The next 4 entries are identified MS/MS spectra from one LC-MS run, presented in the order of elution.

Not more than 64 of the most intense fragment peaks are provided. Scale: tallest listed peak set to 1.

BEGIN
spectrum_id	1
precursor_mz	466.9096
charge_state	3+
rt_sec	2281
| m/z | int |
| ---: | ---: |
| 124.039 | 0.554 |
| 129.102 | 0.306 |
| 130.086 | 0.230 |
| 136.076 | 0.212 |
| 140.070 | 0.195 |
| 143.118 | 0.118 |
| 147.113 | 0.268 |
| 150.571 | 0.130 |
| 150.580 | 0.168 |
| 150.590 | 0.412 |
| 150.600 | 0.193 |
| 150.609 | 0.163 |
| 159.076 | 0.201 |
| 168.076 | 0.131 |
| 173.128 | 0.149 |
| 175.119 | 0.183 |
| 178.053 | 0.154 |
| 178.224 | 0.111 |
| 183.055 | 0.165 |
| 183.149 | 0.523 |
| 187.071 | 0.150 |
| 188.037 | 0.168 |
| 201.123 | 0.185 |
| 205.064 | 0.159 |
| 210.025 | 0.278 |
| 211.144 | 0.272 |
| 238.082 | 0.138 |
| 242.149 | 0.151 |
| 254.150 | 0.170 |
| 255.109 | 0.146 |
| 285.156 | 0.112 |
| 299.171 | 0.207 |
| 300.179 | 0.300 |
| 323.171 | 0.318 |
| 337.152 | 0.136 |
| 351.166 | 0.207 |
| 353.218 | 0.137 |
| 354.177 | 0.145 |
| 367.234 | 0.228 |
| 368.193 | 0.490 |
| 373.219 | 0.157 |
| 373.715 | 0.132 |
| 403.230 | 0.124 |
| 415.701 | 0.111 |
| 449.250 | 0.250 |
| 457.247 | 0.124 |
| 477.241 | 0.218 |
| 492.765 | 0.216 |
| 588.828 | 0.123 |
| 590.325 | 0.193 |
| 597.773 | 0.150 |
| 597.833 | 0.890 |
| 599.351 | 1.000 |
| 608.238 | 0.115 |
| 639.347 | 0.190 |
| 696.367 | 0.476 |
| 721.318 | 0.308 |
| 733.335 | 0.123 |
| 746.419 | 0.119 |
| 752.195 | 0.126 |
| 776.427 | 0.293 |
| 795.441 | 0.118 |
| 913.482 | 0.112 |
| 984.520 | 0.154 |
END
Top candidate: GM(+15.99)PLAHSVLSSGAR
Probability correct: 99%
Other contenders: nothing close
Modifications: oxidation on M2 | Taxon: Homo sapiens | Order taken from the database: G1-M2, P3-L4, S7-V8, S10-A13
Assigned peaks: y1 = 175.119, b2 = 205.064, y9++ = 457.247, y5 = 477.241, y10++ = 492.765, y12-H2O++ = 588.828, y6 = 590.325, y12++ = 597.833, y8 = 776.427, y9 = 913.482, y10 = 984.520

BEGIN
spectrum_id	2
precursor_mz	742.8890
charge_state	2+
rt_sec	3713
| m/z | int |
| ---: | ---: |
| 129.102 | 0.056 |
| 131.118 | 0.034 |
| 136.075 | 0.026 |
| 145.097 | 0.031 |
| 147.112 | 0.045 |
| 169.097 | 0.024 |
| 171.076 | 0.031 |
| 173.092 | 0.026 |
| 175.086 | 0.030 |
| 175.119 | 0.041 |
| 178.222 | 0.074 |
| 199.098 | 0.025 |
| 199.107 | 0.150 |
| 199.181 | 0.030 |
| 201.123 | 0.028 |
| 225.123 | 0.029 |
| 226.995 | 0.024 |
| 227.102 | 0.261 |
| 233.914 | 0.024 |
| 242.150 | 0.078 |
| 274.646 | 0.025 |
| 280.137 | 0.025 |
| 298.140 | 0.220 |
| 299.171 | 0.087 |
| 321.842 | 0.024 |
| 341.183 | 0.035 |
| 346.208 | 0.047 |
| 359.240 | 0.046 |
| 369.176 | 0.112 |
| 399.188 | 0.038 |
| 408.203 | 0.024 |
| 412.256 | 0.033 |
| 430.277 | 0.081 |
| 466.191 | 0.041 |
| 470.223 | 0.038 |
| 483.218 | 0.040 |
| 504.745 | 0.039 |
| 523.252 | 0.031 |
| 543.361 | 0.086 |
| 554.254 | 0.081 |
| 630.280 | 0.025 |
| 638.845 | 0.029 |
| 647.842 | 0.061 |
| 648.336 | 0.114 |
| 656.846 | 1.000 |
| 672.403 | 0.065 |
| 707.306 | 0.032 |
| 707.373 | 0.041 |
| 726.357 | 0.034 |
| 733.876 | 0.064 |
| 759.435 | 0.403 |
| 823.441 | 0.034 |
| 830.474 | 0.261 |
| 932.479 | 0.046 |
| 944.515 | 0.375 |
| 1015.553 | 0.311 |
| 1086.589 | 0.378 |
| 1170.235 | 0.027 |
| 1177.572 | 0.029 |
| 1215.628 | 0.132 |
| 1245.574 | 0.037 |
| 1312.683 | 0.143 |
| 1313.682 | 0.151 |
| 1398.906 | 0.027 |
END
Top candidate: ATPEAANASELAALR
Probability correct: 99%
Other contenders: nothing close
Modifications: none | Taxon: Homo sapiens | Order taken from the database: A13-L14
Assigned peaks: a2 = 145.097, b2 = 173.092, y1 = 175.119, internal TP = 199.107, internal PE = 227.102, a3 = 242.150, internal PEA = 298.140, y3 = 359.240, internal PEAA = 369.176, b4 = 399.188, y4 = 430.277, b5 = 470.223, internal PEAAN = 483.218, b6-H2O = 523.252, y5 = 543.361, internal PEAANA = 554.254, y13-H2O++ = 647.842, y13-NH3++ = 648.336, y13++ = 656.846, y6 = 672.403, y14++ = 707.373, precursor-H2O++ = 733.876, y7 = 759.435, y8 = 830.474, y9 = 944.515, y10 = 1015.553, y11 = 1086.589, y12 = 1215.628, y13 = 1312.683, y13 isotope = 1313.682

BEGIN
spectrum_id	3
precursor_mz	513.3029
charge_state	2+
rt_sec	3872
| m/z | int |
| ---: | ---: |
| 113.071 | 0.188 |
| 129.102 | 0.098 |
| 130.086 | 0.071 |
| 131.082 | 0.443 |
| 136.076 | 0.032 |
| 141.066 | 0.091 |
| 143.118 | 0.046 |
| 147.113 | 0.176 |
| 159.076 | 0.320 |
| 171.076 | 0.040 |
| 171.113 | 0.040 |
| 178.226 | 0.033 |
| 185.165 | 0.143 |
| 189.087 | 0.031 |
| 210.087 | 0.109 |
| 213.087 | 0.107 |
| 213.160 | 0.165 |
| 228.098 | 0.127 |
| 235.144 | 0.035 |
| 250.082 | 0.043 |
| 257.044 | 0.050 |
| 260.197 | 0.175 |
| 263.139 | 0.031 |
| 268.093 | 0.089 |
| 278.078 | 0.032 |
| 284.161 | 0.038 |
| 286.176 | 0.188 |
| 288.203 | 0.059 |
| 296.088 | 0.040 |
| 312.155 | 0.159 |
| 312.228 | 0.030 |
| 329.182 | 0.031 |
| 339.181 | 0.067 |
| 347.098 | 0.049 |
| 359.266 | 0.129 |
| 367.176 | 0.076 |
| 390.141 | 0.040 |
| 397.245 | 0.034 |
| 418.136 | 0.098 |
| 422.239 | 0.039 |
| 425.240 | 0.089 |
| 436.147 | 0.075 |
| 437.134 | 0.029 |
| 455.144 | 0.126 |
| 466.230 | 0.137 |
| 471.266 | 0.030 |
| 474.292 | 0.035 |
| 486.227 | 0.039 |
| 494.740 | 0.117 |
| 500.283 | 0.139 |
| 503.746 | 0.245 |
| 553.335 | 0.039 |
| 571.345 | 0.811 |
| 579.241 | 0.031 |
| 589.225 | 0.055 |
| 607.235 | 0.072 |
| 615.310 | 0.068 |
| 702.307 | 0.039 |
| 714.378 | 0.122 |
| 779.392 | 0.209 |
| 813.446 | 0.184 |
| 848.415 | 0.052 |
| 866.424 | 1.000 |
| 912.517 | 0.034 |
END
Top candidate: VLVVDPDLR
Probability correct: 90%
Other contenders: nothing close
Modifications: none | Taxon: Homo sapiens | Order taken from the database: V1-L2, P6-D7, L8-R9
Assigned peaks: a2 = 185.165, b2 = 213.160, y2 = 288.203, b3 = 312.228, y4 = 500.283, y5 = 615.310, y6 = 714.378, y7 = 813.446

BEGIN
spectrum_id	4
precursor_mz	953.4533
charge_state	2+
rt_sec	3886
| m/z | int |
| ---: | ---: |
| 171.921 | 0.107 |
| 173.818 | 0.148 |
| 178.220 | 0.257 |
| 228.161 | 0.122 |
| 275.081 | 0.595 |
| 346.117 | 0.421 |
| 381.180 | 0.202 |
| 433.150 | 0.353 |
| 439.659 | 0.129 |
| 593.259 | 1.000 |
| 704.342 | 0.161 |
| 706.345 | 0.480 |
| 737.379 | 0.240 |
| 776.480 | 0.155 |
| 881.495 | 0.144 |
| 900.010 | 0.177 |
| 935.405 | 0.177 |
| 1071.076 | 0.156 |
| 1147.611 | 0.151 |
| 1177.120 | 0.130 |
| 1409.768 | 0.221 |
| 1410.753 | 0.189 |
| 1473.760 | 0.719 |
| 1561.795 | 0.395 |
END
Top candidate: NC(+57.02)ASPSAASQLILPDSM(+15.99)K
Probability correct: 90%
Other contenders: nothing close
Modifications: carbamidomethylation on C2 and oxidation on M17 | Taxon: Homo sapiens | Order taken from the database: N1-C2, P5-A8, S9-I12, P14-D15, S16-K18
Assigned peaks: b2 = 275.081, b3 = 346.117, y3 = 381.180, b4 = 433.150, y5 = 593.259, y6 = 706.345, y14++ = 737.379, y10 = 1147.611, y14-CH4SO = 1409.768, y14 = 1473.760

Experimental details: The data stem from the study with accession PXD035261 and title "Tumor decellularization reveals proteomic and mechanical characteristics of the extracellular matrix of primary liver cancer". Origin (species): Homo sapiens. Proteolytic enzyme: trypsin. The measurements used Orbitrap Fusion Lumos as the mass spectrometer and HCD for fragmentation.